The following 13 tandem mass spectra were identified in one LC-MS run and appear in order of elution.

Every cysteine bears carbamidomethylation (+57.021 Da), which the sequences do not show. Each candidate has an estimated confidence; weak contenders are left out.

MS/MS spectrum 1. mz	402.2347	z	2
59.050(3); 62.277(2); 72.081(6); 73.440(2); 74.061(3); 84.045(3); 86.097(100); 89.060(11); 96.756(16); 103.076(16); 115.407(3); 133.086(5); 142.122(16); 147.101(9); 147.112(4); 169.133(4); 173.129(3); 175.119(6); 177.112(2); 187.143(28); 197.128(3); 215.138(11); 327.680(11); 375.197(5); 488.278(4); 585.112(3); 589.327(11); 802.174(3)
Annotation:
y1 +R	175.119
y3 +AE	375.197
y4 +I	488.278
y5 +T	589.327
b2 +IT	215.138
b2-H2O	197.128
a2	187.143
immonium T	74.061
immonium E-H2O	84.045
immonium L/I	86.097
Possible sequences:
1. ITTIAER, 90%

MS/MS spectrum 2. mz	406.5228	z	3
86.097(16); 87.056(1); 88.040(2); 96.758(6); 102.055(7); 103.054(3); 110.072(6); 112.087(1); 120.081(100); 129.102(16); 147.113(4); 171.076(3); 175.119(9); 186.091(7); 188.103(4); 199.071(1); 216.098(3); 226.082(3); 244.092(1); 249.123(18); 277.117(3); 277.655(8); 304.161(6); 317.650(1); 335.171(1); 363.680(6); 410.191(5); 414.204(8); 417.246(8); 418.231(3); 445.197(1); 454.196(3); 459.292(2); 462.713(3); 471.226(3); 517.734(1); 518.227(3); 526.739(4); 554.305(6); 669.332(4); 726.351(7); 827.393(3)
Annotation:
y1 +R	175.119
y2 +E	304.161
y3 +L	417.246
y4 +H	554.305
y4++	277.655
y5 +D	669.332
y5++	335.171
y6 +G	726.351
y6++	363.680
y7 +T	827.393
y7++	414.204
y8++ +N	471.226
b2 +FE	277.117
y8-NH3++	462.713
y9-H2O++	526.739
a2	249.123
int. NT-CO	188.103
int. NT	216.098
int. EN-H2O	226.082
int. EN	244.092
immonium L/I	86.097
immonium N	87.056
immonium D	88.040
immonium E	102.055
immonium H	110.072
immonium R-NH3	112.087
immonium F	120.081
Possible sequences:
1. FENTGDHLER, 99%

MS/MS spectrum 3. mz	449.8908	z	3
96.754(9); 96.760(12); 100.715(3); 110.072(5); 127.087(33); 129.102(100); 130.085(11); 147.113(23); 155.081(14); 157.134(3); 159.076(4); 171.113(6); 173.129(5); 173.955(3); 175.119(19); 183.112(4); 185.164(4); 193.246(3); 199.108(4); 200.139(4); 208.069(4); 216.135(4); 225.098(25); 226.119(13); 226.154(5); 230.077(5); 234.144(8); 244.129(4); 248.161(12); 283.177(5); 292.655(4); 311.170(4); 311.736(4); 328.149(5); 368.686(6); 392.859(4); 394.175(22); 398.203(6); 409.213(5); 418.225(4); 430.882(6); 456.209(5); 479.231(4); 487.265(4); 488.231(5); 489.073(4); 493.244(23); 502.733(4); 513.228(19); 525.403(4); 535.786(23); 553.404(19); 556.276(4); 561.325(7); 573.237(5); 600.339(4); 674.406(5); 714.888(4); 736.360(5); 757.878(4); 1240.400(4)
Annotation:
y1 +K	147.113
y2 +S	234.144
y3 +C	394.175
y4 +V	493.244
y5++ +K	311.170
y6 +D	736.360
y6++	368.686
y11+++	430.882
b2 +GP	155.081
b3 +K	283.177
b4 +D	398.203
b5 +D	513.228
y1-H2O	129.102
y1-NH3	130.085
y2-H2O	216.135
y7-H2O++	409.213
a2	127.087
int. PKDD	456.209
Possible sequences:
1. GPKDDVDKVCSK, 99%

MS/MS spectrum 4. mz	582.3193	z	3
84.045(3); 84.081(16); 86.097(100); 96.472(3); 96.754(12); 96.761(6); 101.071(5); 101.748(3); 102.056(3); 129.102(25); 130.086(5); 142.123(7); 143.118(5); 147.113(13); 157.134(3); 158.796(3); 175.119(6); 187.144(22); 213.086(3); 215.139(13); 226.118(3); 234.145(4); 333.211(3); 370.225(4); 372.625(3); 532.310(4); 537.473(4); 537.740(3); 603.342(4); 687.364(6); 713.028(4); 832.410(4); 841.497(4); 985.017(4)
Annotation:
y1 +K	147.113
y2 +S	234.145
y3 +V	333.211
y5 +AQ	532.310
y6 +A	603.342
y8 +DN	832.410
b2 +IT	215.139
b6	687.364
y1-H2O	129.102
y1-NH3	130.086
a2	187.144
immonium Q-NH3	84.045
immonium K-NH3	84.081
immonium L/I	86.097
immonium Q	101.071
Possible sequences:
1. ITTDKQILDNAAQVSK, 99%

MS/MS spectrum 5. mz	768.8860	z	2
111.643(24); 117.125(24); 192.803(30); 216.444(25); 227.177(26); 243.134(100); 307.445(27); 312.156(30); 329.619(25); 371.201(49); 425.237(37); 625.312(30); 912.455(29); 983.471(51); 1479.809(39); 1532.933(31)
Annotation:
y3 +HSK	371.201
y9	912.455
y10 +A	983.471
b3 +(-17.03)-QSL	312.156
b4 +L	425.237
b6 +EA	625.312
Possible sequences:
1. (-17.03)-QSLLEAANDAGIHSK, 90%

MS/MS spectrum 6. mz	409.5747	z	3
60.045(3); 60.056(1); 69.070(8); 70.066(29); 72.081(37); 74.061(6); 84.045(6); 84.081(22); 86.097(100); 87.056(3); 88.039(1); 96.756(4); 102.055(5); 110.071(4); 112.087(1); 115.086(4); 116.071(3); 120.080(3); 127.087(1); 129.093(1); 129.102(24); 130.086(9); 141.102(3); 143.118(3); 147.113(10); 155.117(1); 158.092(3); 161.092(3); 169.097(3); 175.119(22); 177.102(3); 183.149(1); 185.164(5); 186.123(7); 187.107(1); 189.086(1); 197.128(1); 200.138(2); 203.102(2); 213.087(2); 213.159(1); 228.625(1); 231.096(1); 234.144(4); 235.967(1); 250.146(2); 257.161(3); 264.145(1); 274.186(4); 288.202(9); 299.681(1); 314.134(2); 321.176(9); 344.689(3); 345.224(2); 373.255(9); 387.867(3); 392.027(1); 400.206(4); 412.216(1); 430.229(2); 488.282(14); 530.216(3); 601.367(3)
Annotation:
y1 +R	175.119
y2 +V	274.186
y3 +V	373.255
y4 +D	488.282
y5 +I	601.367
b2 +TE	231.096
b4 +KA	430.229
b5++ +P	264.145
y1-NH3	158.092
y2-NH3	257.161
b2-H2O	213.087
b4-H2O	412.216
a1	74.061
a2	203.102
int. AP-CO	141.102
int. AP	169.097
int. VI-CO	185.164
int. PV	197.128
int. KA	200.138
int. VI	213.159
immonium P	70.066
immonium V	72.081
immonium E-H2O	84.045
immonium K-NH3	84.081
immonium L/I	86.097
immonium D	88.039
immonium E	102.055
immonium R-NH3	112.087
Possible sequences:
1. TEKAPVIDVVR, 99%

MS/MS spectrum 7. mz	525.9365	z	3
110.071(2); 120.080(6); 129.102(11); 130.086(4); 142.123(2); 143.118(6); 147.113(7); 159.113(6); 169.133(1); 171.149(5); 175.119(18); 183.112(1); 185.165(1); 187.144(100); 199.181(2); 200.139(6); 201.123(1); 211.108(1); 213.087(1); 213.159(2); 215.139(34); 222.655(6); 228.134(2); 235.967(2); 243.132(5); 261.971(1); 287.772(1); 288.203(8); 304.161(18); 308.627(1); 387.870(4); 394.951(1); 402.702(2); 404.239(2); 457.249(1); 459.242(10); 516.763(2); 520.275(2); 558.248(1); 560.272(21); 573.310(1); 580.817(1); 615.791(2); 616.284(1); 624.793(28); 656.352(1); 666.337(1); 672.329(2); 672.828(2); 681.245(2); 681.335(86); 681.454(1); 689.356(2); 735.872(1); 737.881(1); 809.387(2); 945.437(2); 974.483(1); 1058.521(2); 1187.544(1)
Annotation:
y1 +R	175.119
y2 +E	304.161
y6++	402.702
y7++ +L	459.242
y9++ +SD	560.272
y10++ +E	624.793
y11++ +L	681.335
y12++ +L	737.881
b2 +TL	215.139
y10-H2O++	615.791
y10-NH3++	616.284
y11-NH3++	672.828
a2	187.144
int. LN-CO	200.139
int. LN	228.134
int. LE	243.132
Possible sequences:
1. TLLESDLNRTEER, 99%

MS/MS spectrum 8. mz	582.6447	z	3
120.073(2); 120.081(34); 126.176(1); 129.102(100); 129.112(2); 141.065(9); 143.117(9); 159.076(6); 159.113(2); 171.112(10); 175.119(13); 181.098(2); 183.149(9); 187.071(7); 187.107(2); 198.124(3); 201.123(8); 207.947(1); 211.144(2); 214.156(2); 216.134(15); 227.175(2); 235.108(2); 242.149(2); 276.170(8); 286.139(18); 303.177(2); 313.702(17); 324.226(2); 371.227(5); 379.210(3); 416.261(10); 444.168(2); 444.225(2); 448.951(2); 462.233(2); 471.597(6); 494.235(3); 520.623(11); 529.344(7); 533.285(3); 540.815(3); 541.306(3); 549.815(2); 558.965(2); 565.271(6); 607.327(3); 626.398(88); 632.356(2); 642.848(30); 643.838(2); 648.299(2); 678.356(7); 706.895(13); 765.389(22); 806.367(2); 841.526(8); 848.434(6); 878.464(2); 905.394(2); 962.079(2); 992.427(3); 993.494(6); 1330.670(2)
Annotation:
y1 +R	175.119
y2 +Q	303.177
y3 +L	416.261
y4 +I	529.344
y5 +P	626.398
y5++	313.702
y7 +SK	841.526
y9++ +QE	549.815
y10++ +D	607.327
y11++ +A	642.848
y12++ +K	706.895
y12+++	471.597
y13+++ +F	520.623
y14+++ +D	558.965
b2 +AD	187.071
b4 +FK	462.233
b6 +AD	648.299
b8 +QE	905.394
b9 +S	992.427
b12 +KPI	1330.670
y9-H2O++	540.815
y9-NH3++	541.306
b4-H2O	444.225
a2	159.076
int. PI-CO	183.149
int. SK-H2O	198.124
int. PI	211.144
int. LQ-CO	214.156
int. SK	216.134
int. IL	227.175
int. LQ	242.149
int. FK	276.170
int. PIL	324.226
int. ADQE	444.168
immonium F	120.081
immonium R	129.112
Possible sequences:
1. ADFKADQESKPILQR, 99%

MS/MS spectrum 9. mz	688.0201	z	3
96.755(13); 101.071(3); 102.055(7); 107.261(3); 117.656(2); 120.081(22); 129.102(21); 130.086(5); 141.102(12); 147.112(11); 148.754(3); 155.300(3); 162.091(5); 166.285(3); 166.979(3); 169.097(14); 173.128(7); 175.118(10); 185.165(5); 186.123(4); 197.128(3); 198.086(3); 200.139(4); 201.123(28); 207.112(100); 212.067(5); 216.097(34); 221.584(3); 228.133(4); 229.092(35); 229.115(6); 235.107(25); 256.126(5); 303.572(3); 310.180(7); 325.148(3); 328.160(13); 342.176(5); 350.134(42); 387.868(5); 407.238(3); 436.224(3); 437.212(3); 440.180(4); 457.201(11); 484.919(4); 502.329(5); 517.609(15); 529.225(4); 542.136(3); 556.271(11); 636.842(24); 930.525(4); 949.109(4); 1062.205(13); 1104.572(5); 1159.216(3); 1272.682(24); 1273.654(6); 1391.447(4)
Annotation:
y1 +K	147.112
y4 +NKL	502.329
y8	930.525
y10 +SS	1104.572
y12 +PA	1272.682
y12++	636.842
b2 +SF	235.107
b3 +D	350.134
y1-H2O	129.102
y1-NH3	130.086
a2	207.112
int. PA-CO	141.102
int. PA	169.097
int. VP	197.128
int. IN-CO	200.139
int. DI-CO	201.123
int. IN	228.133
int. NN	229.092
int. DI	229.115
int. PAS	256.126
int. NNV	328.160
int. INN	342.176
int. DINN	457.201
int. PASSDA	529.225
immonium E	102.055
immonium F	120.081
Possible sequences:
1. SFDINNVPASSDAIENKLK, 90%

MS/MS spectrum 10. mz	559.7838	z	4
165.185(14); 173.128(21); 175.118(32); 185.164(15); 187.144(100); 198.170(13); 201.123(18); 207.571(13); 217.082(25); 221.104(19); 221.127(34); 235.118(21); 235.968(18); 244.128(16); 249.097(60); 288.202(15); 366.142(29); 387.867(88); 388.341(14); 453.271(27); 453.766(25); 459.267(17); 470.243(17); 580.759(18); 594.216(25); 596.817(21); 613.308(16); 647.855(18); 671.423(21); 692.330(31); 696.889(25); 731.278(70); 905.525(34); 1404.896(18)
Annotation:
y1 +R	175.118
y4 +NIG	459.267
y6 +IV	671.423
y8 +PH	905.525
y8++	453.271
y11++ +DAT	596.817
y13++ +VT	696.889
b2 +(-17.03)-QH	249.097
b5 +ETD	594.216
b6 +H	731.278
b6++	366.142
a2	221.104
int. VT-CO	173.128
int. VT	201.123
int. TD	217.082
int. PH	235.118
Possible sequences:
1. (-17.03)-QHETDHIVTDATPHIVNIGR, 90%

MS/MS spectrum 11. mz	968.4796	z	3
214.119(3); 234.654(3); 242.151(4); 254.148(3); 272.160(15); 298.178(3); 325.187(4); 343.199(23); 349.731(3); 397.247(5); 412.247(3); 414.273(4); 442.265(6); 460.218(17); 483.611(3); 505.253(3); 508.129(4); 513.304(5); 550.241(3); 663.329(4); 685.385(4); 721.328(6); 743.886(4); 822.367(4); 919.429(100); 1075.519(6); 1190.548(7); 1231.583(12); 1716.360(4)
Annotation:
y4	505.253
y6 +SE	721.328
y7 +T	822.367
y8 +P	919.429
y8++	460.218
y10 +GV	1075.519
y11 +D	1190.548
y23++	1231.583
b3 +TGL	272.160
b4 +A	343.199
b5 +V	442.265
b6 +A	513.304
b8 +AT	685.385
b3-H2O	254.148
b4-H2O	325.187
a5	414.273
int. GLA	242.151
int. VPT	298.178
Possible sequences:
1. TGLAVAATLCINKEGDVDGVPTSECAVR, 90%

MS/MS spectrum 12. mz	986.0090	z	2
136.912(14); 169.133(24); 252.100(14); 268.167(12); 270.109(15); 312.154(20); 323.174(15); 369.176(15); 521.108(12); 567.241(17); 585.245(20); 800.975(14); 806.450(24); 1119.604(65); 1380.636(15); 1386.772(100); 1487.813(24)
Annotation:
y8	806.450
y11 +VVD	1119.604
y14 +PAV	1386.772
y15 +T	1487.813
b3 +DGP	270.109
b4 +V	369.176
b6 +DT	585.245
b3-H2O	252.100
b6-H2O	567.241
int. PAV	268.167
int. PVD	312.154
Possible sequences:
1. DGPVDTPAVVVDGVTGVAFR, 90%

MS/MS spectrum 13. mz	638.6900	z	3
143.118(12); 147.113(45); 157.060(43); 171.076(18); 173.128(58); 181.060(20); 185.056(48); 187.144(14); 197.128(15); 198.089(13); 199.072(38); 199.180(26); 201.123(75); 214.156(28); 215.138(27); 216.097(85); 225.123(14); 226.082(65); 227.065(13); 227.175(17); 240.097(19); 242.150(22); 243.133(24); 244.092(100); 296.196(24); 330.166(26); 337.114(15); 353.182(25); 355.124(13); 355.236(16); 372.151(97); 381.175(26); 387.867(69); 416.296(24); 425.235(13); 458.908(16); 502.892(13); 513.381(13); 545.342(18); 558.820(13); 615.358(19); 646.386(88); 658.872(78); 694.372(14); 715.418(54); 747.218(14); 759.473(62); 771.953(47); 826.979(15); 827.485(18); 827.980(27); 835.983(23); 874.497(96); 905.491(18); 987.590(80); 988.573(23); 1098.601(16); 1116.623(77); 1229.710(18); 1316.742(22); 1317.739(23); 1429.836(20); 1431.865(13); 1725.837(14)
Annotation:
y1 +K	147.113
y3 +LR	416.296
y4 +E	545.342
y5 +T	646.386
y6 +I	759.473
y7 +D	874.497
y8 +L	987.590
y9 +E	1116.623
y9++	558.820
y10 +L	1229.710
y10++	615.358
y11 +S	1316.742
y11++	658.872
y12 +L	1429.836
y12++	715.418
y13++ +L	771.953
y14++ +Q	835.983
b2 +NE	244.092
b3 +Q	372.151
y9-H2O	1098.601
y14-H2O++	826.979
y14-NH3++	827.485
b2-H2O	226.082
b2-NH3	227.065
b3-NH3	355.124
a2	216.097
int. LS-CO	173.128
int. IT-CO	187.144
int. IT-H2O	197.128
int. LL-CO	199.180
int. LS	201.123
int. QL-CO	214.156
int. IT	215.138
int. LE-H2O	225.123
int. LL	227.175
int. QL	242.150
int. LE	243.133
int. SLE	330.166
int. QLL	355.236
y14-NH3++ iso1	827.980
y11 iso1	1317.739
Possible sequences:
1. NEQLLSLELDITELRK, 99%

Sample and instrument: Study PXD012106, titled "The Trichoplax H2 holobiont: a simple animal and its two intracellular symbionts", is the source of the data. The sample derives from Trichoplax sp. H2. Sample conditions: material: whole animals. Enzymatic digestion was performed using trypsin. Fragmentation by HCD; spectra measured on Q Exactive.